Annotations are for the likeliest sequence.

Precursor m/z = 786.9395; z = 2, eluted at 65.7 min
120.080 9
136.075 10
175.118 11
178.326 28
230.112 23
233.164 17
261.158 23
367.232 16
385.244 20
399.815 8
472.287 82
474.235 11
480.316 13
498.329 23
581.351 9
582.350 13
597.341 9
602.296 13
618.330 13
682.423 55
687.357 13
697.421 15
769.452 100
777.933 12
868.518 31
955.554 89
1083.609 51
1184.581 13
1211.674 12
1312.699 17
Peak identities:
y1 +R 175.12
y4 +PLS 472.29
y6 +PI 682.42
y7 +S 769.45
y8 +V 868.52
y9 +S 955.55
y10 +Q 1083.61
y11 +Q 1211.67
y12 +T 1312.70
b2 +FL 261.16
b5 +TQQ 618.33
y11-18(2+) 597.34
b6-18 687.36
a2 233.16
p-18(2+) 777.93
int TQ 230.11
imm. F 120.08
Proposed peptide: FLTQQSVSPIPLSR 99%
Modifications: none
Formula: C71H117N19O21
Neutral mass: 1571.864 Da
Residues whose order the peaks leave open: F1-L2, P9-I10, P11-S13

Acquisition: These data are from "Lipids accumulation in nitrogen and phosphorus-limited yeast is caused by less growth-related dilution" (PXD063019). Organisms in this study: Yarrowia lipolytica and Rhodotorula toruloides. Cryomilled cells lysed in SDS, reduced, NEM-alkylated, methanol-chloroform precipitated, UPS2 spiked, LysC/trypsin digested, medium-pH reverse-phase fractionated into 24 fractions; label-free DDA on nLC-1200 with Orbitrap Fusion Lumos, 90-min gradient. Experimental condition: strain: IFO0880; material: cells; method: label-free data-dependent acquisition, Orbitrap Fusion Lumos. Digestion: trypsin. The experiment used HCD for fragmentation.